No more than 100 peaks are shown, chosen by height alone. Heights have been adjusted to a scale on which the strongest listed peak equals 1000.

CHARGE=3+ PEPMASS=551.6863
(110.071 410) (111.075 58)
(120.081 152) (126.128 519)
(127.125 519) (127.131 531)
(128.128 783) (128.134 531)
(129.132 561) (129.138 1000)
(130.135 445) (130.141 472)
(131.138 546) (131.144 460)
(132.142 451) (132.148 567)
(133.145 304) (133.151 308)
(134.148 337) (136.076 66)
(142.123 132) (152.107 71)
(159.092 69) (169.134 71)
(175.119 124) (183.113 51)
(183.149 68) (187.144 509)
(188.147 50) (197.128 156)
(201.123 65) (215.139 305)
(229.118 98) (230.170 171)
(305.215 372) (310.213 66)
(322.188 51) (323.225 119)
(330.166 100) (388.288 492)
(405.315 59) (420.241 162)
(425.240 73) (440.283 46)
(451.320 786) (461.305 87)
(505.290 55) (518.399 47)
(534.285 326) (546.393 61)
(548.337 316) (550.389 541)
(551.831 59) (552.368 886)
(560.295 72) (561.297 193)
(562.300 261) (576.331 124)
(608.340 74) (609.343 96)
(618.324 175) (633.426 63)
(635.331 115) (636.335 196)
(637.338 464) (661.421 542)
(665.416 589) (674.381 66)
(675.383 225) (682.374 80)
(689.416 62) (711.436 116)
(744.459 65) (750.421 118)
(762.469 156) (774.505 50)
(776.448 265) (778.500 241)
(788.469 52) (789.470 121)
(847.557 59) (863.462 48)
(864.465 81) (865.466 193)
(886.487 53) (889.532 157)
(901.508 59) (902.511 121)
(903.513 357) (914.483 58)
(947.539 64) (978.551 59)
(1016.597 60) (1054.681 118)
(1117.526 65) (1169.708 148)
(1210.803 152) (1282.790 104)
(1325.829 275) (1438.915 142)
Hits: {"LTLDK(tmtpro)LDVK(tmtpro)": 0.99}
Mods: a TMTpro tag on K5 and a TMTpro tag on K9; Chemical formula: C63[13C]14H135N13[15N]4O21; Monoisotopic mass: 1652.0370 Da; Precursor mass error: +0.1 ppm; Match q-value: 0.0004; Protein: Phosphoglycerate kinase 1 (Pgk1, P16617); Position in protein: 7-15; Taxon: Rattus norvegicus; Observed mass: 1652.037 Da; Residues whose order the peaks leave open: L1-T2, D7-V8
Assignments:
y1	451.320
y3	665.416
y4	778.500
y5	1210.803
y6	1325.829
y7	1438.915
b2	215.139
b2-18	197.128
b3-18	310.213
b4-18	425.240
a2	187.144
int TLD	330.166
int LDK(tmtpro)	661.421
int TLDK(tmtpro)	762.469
int LDK(tmtpro)L	774.505
int DK(tmtpro)LD	776.448
cleaved tag	305.215
reporter ion	126.128
reporter ion	127.125
reporter ion	127.131
reporter ion	128.128
reporter ion	128.134
reporter ion	129.132
reporter ion	129.138
reporter ion	130.135
reporter ion	130.141
reporter ion	131.138
reporter ion	131.144
reporter ion	132.142
reporter ion	132.148
reporter ion	133.145
reporter ion	133.151
reporter ion	134.148
a2 isotope	188.147

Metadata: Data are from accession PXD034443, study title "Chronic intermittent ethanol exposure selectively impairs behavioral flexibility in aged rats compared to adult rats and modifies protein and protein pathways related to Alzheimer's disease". This sample is of Rattus norvegicus origin. The sample: material: hippocampus; time: young adult (8 weeks old at start); tmt mix: ethanol gavage and water gavage rats; fraction: 6. Protease for the digest: trypsin. Measurements were performed with Q Exactive HF as the instrument.